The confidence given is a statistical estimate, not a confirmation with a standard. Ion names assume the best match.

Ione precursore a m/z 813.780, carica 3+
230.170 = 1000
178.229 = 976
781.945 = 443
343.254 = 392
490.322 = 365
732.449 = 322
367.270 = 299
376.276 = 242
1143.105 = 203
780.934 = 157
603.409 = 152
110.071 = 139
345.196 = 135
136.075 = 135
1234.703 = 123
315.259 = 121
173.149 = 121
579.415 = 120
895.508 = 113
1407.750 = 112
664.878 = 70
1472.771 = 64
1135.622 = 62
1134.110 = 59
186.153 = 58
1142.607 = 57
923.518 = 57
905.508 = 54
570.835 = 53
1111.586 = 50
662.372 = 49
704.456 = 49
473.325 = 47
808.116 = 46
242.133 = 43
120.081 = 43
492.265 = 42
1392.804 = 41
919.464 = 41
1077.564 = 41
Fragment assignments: whole tag 230.170 | b1 343.254 | b2 490.322 | b4 732.449 | y2 2+ 367.270 | y1 376.276 | b3 603.409 | imm(Y) 136.075 | a1 315.259 | b5 895.508 | y7 2+ 664.878 | y5 2+ 570.835 | b7 1111.586 | a4 704.456 | imm(F) 120.081
Possible sequences:
- (tmt)-LFLEYTDTSYEDK(tmt)K(tmt), very high, 99%
Modified residues: a TMT 6/10/11-plex tag on the N-terminus, a TMT 6/10/11-plex tag on K13 and a TMT 6/10/11-plex tag on K14
Chemical formula: C104[13C]12H178N19[15N]3O34
Monoisotopic mass: 2438.3189 Da
Neutral mass: 2438.318 Da

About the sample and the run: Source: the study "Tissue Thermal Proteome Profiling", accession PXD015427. Sampled organism(s): Rattus norvegicus. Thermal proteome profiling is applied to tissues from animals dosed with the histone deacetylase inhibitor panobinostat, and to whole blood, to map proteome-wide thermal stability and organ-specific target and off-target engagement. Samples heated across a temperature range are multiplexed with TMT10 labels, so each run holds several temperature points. Proteolysis was carried out with trypsin. Spectra from Q Exactive, fragmentation method HCD.